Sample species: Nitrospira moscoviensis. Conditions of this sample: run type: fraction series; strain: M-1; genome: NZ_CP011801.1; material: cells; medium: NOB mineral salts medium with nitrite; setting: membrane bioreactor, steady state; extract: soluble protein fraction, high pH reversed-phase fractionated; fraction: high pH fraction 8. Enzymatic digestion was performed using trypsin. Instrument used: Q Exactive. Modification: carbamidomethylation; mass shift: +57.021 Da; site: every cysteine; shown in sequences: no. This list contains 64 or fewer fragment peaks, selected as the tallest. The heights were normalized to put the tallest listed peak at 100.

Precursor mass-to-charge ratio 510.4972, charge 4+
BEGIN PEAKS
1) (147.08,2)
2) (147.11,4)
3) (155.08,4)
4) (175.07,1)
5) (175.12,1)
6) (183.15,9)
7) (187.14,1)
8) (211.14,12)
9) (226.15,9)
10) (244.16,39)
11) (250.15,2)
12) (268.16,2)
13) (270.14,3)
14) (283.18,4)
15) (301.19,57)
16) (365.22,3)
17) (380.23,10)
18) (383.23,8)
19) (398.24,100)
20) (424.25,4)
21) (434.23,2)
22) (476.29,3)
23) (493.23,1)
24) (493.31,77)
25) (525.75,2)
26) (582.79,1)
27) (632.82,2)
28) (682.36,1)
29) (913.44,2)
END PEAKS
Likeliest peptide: SSGDDTLVTLHDQHVGTTR (probable)
Formula: C83H135N27O33 | Error: -5.8 ppm | Matched intensity: 4% | Taxon: Nitrospira moscoviensis | Stretches of unproven order: G3-L7, T9-L10, D12-V15, G16-T18
Matched peaks:
175.12	y1
434.23	y4
913.44	y8
525.75	y9++
632.82	y11++
682.36	y12++
175.07	b2
147.08	a2